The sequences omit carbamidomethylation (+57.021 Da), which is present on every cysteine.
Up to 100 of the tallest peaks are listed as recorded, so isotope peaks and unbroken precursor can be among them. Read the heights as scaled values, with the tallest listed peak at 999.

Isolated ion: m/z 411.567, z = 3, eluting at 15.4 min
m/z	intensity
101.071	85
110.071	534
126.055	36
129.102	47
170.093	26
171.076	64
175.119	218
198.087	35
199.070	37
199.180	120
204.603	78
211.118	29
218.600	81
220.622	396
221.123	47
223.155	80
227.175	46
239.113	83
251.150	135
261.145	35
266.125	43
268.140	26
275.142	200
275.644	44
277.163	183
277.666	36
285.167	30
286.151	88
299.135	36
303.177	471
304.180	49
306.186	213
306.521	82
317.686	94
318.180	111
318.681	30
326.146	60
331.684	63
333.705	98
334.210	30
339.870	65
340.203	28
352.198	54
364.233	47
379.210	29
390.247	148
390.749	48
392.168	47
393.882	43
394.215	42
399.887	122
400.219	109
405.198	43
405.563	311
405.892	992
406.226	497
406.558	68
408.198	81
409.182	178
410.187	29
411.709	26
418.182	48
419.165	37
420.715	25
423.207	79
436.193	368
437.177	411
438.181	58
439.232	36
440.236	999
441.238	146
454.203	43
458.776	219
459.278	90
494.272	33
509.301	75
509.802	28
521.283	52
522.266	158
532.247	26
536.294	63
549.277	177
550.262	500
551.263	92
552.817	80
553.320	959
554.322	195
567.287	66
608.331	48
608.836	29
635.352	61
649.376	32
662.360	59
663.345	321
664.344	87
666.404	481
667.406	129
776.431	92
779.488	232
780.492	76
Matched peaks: 175.119 y1 +R, 303.177 y2 +Q, 440.236 y3 +H, 220.622 y3²⁺, 553.320 y4 +L, 277.163 y4²⁺, 666.404 y5 +I, 333.705 y5²⁺, 779.488 y6 +L, 390.247 y6²⁺, 458.776 y7²⁺ +H, 306.186 y7³⁺, 509.301 y8²⁺ +T, 339.870 y8³⁺, 552.817 y9²⁺ +S, 454.203 b4, 567.287 b5 +L, 285.167 y2-H2O, 286.151 y2-NH3, 423.207 y3-NH3, 536.294 y4-NH3, 649.376 y5-NH3, 198.087 b2-H2O, 199.070 b2-NH3, 299.135 b3-H2O, 436.193 b4-H2O, 437.177 b4-NH3, 218.600 b4-H2O²⁺, 549.277 b5-H2O, 550.262 b5-NH3, 275.142 b5-H2O²⁺, 662.360 b6-H2O, 663.345 b6-NH3, 331.684 b6-H2O²⁺, 776.431 b7-NH3, 101.071 a1, 405.563 parent-H2O³⁺, 405.892 parent-NH3³⁺, 199.180 internal-LI-CO, 211.118 internal-TH-CO, 223.155 internal-HL-CO, 227.175 internal-LI, 239.113 internal-TH, 251.150 internal-HL, 266.125 internal-HQ, 326.146 internal-STH, 352.198 internal-THL, 364.233 internal-HLI, 379.210 internal-LHQ, 439.232 internal-STHL, 110.071 imm. H, 221.123 y3²⁺ iso1, 275.644 b5-H2O²⁺ iso1, 277.666 y4²⁺ iso1, 304.180 y2 iso1, 306.521 y7³⁺ iso1, 334.210 y5²⁺ iso1, 340.203 y8³⁺ iso1, 390.749 y6²⁺ iso1, 406.226 parent-NH3³⁺ iso1, 406.558 parent-NH3³⁺ iso2, 438.181 b4-NH3 iso1, 441.238 y3 iso1, 459.278 y7²⁺ iso1, 509.802 y8²⁺ iso1, 551.263 b5-NH3 iso1, 554.322 y4 iso1, 664.344 b6-NH3 iso1, 667.406 y5 iso1, 780.492 y6 iso1
Shortlist:
#1 QSTHLILHQR, 99%
Calculated mass: 1231.6786 Da; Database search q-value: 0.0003; Measured neutral mass: 1231.679 Da; Residues the ladder does not order: none

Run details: Conditions of this sample: run type: standard; material: synthetic tryptic peptide pool. Measured on Orbitrap Fusion ETD (HCD). Sample: chemically synthesised peptides.